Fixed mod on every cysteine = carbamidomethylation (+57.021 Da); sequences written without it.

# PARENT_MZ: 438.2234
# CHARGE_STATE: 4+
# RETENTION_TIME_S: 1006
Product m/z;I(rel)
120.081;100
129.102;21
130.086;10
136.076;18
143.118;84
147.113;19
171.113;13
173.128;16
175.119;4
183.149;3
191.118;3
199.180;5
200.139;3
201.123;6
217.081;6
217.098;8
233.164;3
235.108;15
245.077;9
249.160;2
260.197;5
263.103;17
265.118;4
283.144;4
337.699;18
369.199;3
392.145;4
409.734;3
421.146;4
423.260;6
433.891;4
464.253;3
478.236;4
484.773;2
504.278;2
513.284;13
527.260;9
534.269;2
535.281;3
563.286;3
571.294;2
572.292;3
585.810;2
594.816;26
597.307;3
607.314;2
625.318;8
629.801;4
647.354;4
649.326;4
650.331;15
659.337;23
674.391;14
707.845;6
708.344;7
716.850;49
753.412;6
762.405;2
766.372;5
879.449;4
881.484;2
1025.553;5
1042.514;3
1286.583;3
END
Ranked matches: {"GLFDEYGSKKSDYIK": "confident"}
Chemical formula: C80H120N18O26
Mass error: +1.4 ppm
Matched intensity: 77%
Cleavages seen: 11 of 14
Measured neutral mass: 1748.864 Da
Ion assignments: 120.081 -> imm. F, 129.102 -> y1-H2O, 130.086 -> y1-NH3, 136.076 -> imm. Y, 143.118 -> a2, 147.113 -> y1, 171.113 -> b2, 217.081 -> int(DE-CO), 235.108 -> int(FD-CO), 245.077 -> int(DE), 260.197 -> y2, 263.103 -> int(FD), 392.145 -> int(FDE), 423.260 -> y3, 478.236 -> y12+++, 484.773 -> y8++, 504.278 -> y9-H2O++, 513.284 -> y9++, 527.260 -> y13+++, 563.286 -> b10++, 585.810 -> y10-H2O++, 594.816 -> y10++, 607.314 -> y5-H2O, 625.318 -> y5, 650.331 -> y11-H2O++, 659.337 -> y11++, 707.845 -> y12-H2O++, 708.344 -> y12-NH3++, 716.850 -> y12++, 753.412 -> y6, 1025.553 -> y9

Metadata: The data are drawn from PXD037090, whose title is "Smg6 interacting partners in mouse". In terms of species, the sample is from Mus musculus. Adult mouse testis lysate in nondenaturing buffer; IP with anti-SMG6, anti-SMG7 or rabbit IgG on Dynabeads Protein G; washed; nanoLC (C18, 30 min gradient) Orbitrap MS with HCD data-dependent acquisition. Enzymatic digestion was performed using trypsin. The spectra come from LTQ Orbitrap Elite, and fragmentation was by HCD.